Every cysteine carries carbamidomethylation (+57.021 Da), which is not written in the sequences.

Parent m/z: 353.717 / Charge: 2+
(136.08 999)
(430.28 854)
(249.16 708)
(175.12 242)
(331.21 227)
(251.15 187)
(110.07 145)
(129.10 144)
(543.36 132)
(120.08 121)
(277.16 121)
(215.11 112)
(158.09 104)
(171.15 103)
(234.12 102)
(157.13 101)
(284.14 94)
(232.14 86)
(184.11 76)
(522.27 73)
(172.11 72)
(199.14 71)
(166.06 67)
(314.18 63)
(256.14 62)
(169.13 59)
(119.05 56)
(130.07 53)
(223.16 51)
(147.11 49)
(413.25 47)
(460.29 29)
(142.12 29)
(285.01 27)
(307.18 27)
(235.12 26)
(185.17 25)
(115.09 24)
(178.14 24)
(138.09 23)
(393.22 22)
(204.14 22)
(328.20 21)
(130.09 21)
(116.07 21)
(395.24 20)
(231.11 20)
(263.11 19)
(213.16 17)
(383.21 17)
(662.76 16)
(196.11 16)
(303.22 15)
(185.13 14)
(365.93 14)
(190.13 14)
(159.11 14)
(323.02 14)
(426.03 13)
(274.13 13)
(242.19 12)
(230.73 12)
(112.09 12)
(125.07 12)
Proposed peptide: YLVVGR (99%)
Matched intensity: 65% | Protein match: NF-kappa-B-repressing factor (NKRF, O15226) | Protein positions: 657-662 | Protein's organism: Homo sapiens | Observed mass: 705.419 Da
Peak identities:
(136.08 999) immonium Y
(430.28 854) y(4)+
(249.16 708) a(2)+
(175.12 242) y(1)+
(331.21 227) y(3)+
(251.15 187) none
(110.07 145) none
(129.10 144) none
(543.36 132) y(5)+
(120.08 121) none
(277.16 121) b(2)+
(215.11 112) y(2)-NH3+
(158.09 104) y(1)-NH3+
(171.15 103) int. VV-CO
(234.12 102) none
(157.13 101) none
(284.14 94) none
(232.14 86) y(2)+
(184.11 76) none
(522.27 73) none
(172.11 72) none
(199.14 71) int. VV
(166.06 67) none
(314.18 63) y(3)-NH3+
(256.14 62) none
(169.13 59) none
(119.05 56) none
(130.07 53) none
(223.16 51) none
(147.11 49) none
(413.25 47) y(4)-NH3+
(460.29 29) none
(142.12 29) none
(285.01 27) none
(307.18 27) none
(235.12 26) none
(185.17 25) int. LV-CO
(115.09 24) none
(178.14 24) none
(138.09 23) none
(393.22 22) none
(204.14 22) none
(328.20 21) none
(130.09 21) none
(116.07 21) none
(395.24 20) none
(231.11 20) none
(263.11 19) none
(213.16 17) int. LV
(383.21 17) none
(662.76 16) none
(196.11 16) none
(303.22 15) none
(185.13 14) none
(365.93 14) none
(190.13 14) none
(159.11 14) none
(323.02 14) none
(426.03 13) none
(274.13 13) none
(242.19 12) none
(230.73 12) none
(112.09 12) immonium R-NH3
(125.07 12) none

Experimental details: Derived from Homo sapiens. Digestion enzyme: trypsin. Fragmentation by HCD.